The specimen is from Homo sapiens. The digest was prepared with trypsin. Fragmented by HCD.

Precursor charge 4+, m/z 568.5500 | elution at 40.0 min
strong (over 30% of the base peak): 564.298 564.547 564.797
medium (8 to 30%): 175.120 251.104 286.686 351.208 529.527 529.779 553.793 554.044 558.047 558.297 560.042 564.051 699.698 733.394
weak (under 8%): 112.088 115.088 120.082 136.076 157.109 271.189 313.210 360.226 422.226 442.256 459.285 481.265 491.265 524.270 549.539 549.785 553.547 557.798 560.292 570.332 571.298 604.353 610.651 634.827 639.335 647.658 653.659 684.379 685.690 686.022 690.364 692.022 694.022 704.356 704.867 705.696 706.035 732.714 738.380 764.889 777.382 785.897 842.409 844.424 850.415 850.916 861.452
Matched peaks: parent-NH3++++ 13C = 564.547 | parent-NH3++++ 13C2 = 564.797 | parent-NH3++++ = 564.298 | y1 = 175.120 | y5++ = 351.208 | y4++ = 286.686 | parent-H2O++++ = 564.051 | b15+++ = 699.698 | y15++++ = 529.527 | y15++++ 13C = 529.779 | y15+++ 13C = 706.035 | b11++ = 785.897 | y13+++ = 610.651 | b8-NH3++ = 557.798 | b2 = 313.210 | immonium Y = 136.076 | b12++ 13C = 850.916 | y15+++ = 705.696 | y14+++ = 653.659 | b14+++ = 647.658 | b12++ = 850.415 | b3 = 442.256 | immonium F = 120.082 | b11-NH3++ = 777.382 | b9-NH3++ = 639.335 | b2++ = 157.109 | immonium R-NH3 = 112.088 | y9++ = 634.827 | y3 = 459.285 | b4 = 571.298 | b5 = 684.379 | y10-NH3++ = 704.356 | b11+++ = 524.270
Matches:
1. RREELYRQYFEEIQRR, highly likely
Error: +1.8 ppm | Share of listed intensity explained: 70% | From protein: Nuclear receptor coactivator 5 (NCOA5, Q9HCD5) | Residues: 176-191 | Taxon: Homo sapiens | Neutral mass: 2270.171 Da | Order taken from the database: Y6-R7, Q8-E11